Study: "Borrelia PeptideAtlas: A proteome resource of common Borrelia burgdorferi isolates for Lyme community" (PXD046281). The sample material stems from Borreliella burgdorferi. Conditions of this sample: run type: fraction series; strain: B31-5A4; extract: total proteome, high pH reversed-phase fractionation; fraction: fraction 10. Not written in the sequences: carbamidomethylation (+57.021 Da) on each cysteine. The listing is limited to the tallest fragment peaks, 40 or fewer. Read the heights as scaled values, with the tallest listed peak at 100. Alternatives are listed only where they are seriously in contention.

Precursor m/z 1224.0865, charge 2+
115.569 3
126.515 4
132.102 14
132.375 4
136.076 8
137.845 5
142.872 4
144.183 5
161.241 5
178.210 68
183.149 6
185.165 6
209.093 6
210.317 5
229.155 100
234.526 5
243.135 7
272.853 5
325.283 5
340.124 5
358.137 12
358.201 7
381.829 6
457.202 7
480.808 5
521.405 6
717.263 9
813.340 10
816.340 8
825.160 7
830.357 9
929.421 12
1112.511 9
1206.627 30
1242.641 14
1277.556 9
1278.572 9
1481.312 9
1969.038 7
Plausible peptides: unknown